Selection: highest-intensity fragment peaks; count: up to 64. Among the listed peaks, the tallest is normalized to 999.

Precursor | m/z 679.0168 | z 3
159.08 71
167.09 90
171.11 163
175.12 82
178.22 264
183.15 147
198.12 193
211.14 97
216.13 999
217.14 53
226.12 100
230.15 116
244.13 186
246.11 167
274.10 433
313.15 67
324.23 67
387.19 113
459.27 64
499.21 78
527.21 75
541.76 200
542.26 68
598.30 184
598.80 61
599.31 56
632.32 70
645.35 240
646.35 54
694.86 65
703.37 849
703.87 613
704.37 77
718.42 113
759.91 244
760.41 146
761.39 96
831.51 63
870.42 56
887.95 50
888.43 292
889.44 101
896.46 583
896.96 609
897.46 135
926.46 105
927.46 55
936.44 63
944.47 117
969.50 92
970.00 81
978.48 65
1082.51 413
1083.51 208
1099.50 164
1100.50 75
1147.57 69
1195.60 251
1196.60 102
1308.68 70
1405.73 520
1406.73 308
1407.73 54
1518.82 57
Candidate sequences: not identified

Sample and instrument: The sample was obtained from Plasmodium berghei anka. Sample details: strain: ANKA; extract: anti-HA co-immunoprecipitation. Fragment tolerance: 0.5 m/z.